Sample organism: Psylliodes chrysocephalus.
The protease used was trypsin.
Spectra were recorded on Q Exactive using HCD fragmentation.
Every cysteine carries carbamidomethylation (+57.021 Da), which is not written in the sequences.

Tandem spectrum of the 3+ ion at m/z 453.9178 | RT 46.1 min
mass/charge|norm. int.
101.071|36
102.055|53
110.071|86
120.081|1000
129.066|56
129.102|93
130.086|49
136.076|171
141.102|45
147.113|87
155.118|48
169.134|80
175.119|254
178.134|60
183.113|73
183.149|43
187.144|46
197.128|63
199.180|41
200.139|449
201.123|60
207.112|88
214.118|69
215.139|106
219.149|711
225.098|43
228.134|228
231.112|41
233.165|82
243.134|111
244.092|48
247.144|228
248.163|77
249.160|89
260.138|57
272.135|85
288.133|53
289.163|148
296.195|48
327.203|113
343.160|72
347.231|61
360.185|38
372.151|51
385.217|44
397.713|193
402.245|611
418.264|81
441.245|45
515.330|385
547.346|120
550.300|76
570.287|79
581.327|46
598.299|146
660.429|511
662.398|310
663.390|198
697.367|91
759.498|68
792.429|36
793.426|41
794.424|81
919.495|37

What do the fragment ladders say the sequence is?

Precursor at m/z 453.9178 and 3+, hence neutral mass 1358.732 Da.

y ladder as read from the C-terminus, with water plus a proton (19.018) as the base:
y1 175.119: +156.101 = R
y2 289.163: +114.044 = N
y3 402.245: +113.082 = L/I
y4 515.330: +113.085 = L/I
y5 662.398: +147.068 = F
y7 919.495: +257.097 = a gap that may be A + W, or C(+57.02) + P, or E + Q (this step gives no order)
The whole peptide (MH+) lies 440.24 above the last y ion, matching a gap, left open

Beginning at a proton (1.007), read the b ions from the N-terminus:
b2 228.134: +227.127 = a gap that may be A + R, or L/I + N, or Q + V (this step gives no order)
b3 327.203: +99.069 = V
b4 441.245: +114.042 = N
b5 570.287: +129.042 = E

Joining the ladders at b 570.287 and y 662.398: 128.06 = Q

The steps fix [227.127]VNEQFLLNR, where a mass stands for residues that they leave open. L = Leu or Ile.

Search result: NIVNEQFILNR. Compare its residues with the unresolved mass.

227.127: NI, 227.127 by calculation
Peptide mass: 1358.731 Da (calculated).

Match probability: 99%
Matched peaks: 120.081: imm F | 402.245: y3 | 200.139: a2 | 515.330: y4 | 662.398: y5 | 175.119: y1 | 228.134: b2 | 289.163: y2 | 327.203: b3 | 272.135: y2-NH3 | 570.287: b5 | 343.160: int. VNE | 214.118: int. VN | 102.055: imm E | 372.151: int. NEQ | 244.092: int. NE | 441.245: b4 | 385.217: y3-NH3 | 919.495: y7 | 101.071: imm Q
Likely interfering peptide: FVLSIVTK [z=2] - 147.113: y1 | 247.144: b2 | 347.231: y3 | 547.346: y5 | 660.429: y6 | 759.498: y7